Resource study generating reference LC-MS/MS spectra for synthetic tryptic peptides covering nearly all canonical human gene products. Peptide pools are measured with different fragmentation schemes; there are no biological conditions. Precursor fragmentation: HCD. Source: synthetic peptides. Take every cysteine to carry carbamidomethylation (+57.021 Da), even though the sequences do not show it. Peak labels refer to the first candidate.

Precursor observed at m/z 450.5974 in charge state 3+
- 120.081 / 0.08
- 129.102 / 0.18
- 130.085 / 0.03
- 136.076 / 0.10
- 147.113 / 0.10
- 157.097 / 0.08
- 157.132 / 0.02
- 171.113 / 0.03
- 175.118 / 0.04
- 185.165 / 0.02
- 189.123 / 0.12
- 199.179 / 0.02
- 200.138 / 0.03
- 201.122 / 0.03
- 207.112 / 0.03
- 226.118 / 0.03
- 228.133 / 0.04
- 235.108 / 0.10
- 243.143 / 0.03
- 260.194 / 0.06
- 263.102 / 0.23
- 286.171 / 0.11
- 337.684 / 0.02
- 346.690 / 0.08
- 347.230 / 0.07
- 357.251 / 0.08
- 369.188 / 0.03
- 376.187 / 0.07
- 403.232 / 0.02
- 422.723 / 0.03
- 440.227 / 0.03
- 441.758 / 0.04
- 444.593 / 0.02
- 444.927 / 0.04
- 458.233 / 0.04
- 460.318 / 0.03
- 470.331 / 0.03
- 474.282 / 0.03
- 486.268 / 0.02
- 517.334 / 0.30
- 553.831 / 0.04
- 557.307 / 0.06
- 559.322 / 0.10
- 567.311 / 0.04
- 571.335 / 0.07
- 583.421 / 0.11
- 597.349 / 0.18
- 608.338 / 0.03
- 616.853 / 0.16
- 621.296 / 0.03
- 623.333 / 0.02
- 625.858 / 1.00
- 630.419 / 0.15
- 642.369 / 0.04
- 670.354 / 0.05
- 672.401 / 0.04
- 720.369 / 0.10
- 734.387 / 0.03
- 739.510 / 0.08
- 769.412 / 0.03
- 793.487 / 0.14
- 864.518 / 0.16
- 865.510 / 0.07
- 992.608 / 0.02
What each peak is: 625.858 -> y12^2, 517.334 -> y5, 597.349 -> y11^2, 129.102 -> a2, 616.853 -> y12-H2O^2, 864.518 -> y8, 630.419 -> y6, 793.487 -> y7, 147.113 -> y1, 136.076 -> Y immonium, 720.369 -> b7, 235.108 -> int. AY, 157.097 -> b2, 347.230 -> y3, 260.194 -> y2, 557.307 -> b6, 444.927 -> p-NH3^3, 553.831 -> y10^2, 226.118 -> b3-H2O, 460.318 -> y4, 130.085 -> y1-NH3, 201.122 -> int. LS, 207.112 -> int. AY-CO, 171.113 -> int. LG, 200.138 -> int. KA, 486.268 -> b5, 992.608 -> y9, 444.593 -> p-H2O^3
Suggested sequence: VGSNKAYLGLSLK
Assignment confidence: almost certain
Formula: C61H104N16O18
Precursor error: -0.8 ppm
Share of listed intensity explained: 63%
Observed mass: 1348.770 Da
Stretches of unproven order: none
Probably mixed in: KTPASQGVILPIK (3+), giving 357.251 -> y3, 470.331 -> y4, 583.421 -> y5, 670.354 -> b7, 739.510 -> y7